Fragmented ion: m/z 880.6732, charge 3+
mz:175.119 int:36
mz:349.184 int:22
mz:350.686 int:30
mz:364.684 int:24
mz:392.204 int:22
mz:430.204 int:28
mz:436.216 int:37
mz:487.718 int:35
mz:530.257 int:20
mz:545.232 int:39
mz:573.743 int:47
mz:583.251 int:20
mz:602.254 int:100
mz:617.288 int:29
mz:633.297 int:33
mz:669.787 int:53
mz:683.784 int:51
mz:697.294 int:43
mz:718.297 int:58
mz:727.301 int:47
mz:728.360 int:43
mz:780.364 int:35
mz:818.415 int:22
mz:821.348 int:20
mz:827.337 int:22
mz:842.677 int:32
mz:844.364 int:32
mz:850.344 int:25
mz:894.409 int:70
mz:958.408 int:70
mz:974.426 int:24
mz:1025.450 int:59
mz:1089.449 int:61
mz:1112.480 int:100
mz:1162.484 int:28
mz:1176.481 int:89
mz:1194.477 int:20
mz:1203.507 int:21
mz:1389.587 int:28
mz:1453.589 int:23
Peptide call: GPPS(ph)RGGHMDDGGYSMNFNM(ox)SSSR
Match confidence: 99%
Next best: nothing close
Mods: phosphorylation on S4 and oxidation on M20 | Molecular formula: C102H155N34O41PS3 | Precursor mass error: -0.4 ppm | Cleavages seen: 10 of 23 | Precursor neutral mass: 2638.998 Da | Order taken from the database: G1-D11, G12-Y14
Ion assignments: 175.119 -> y(1), 349.184 -> y(3), 436.216 -> y(4), 583.251 -> y(5), 697.294 -> y(6), 844.364 -> y(7), 958.408 -> y(8), 1089.449 -> y(9), 545.232 -> y(9)++, 1176.481 -> y(10), 1453.589 -> y(13), 727.301 -> y(13)++, 633.297 -> y(6)-CH4SO, 780.364 -> y(7)-CH4SO, 827.337 -> y(7)-NH3, 894.409 -> y(8)-CH4SO, 1025.450 -> y(9)-CH4SO, 1112.480 -> y(10)-CH4SO, 1389.587 -> y(13)-CH4SO, 718.297 -> y(13)-H2O++, 1194.477 -> y(22)-H3PO4++, 728.360 -> b(8)-H3PO4, 364.684 -> b(8)-H3PO4++, 430.204 -> b(9)-H3PO4++, 974.426 -> b(10)-H3PO4, 487.718 -> b(10)-H3PO4++, 573.743 -> b(12)-H3PO4++, 1203.507 -> b(13)-H3PO4, 602.254 -> b(13)-H3PO4++, 683.784 -> b(14)-H3PO4++

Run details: Species in the dataset: Saccharomyces cerevisiae and Homo sapiens. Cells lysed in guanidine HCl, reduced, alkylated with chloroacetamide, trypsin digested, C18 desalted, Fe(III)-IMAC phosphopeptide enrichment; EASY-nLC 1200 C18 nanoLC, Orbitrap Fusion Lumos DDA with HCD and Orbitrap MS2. Sample conditions: extract: phosphopeptides (Fe(III)-IMAC enrichment). Note that the instrument was Orbitrap Fusion Lumos.